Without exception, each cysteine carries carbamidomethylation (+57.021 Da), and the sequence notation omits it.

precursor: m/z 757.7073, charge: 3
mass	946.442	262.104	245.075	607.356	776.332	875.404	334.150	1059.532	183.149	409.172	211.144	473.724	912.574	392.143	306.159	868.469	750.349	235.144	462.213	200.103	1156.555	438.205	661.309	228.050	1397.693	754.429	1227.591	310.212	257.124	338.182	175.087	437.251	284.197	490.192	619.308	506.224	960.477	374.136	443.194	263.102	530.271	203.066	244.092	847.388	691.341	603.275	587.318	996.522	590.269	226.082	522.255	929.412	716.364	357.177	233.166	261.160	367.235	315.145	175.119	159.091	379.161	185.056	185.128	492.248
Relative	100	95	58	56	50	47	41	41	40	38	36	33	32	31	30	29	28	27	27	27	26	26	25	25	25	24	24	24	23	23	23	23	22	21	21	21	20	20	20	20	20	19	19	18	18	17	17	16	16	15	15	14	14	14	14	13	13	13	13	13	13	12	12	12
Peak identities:
y2 262.10
y3 409.17
y4 522.26
b2 334.15
b3 462.21
b4 590.27
b5 661.31
b6 776.33
b7 875.40
b8 946.44
b9 1059.53
y2-18 244.09
y2-17 245.08
y3-17 392.14
b8-17 929.41
a2 306.16
int(AQG) 257.12
int(VAI) 284.20
int(ADVA) 357.18
int(GTYG) 379.16
imm. W 159.09
Interpretation: FWQQADVAIAQGTYGLLFNE
Probability correct: 0.99
PTMs: none; Chemical formula: C106H151N25O31; Error: -0.3 ppm; Intensity explained: 43%; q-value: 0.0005; From protein: Glycoside hydrolase family protein 48 (PSYICH_LOCUS4914, A0A9P0CRY6); Precursor neutral mass: 2270.100 Da; Residues the ladder does not order: F1-W2, A10-L16, N19-E20

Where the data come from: The sample derives from Psylliodes chrysocephalus. Recorded for this sample: material: whole body, adult females (pool of 4). Protease for the digest: trypsin. The measurements used Q Exactive as the mass spectrometer and HCD for fragmentation.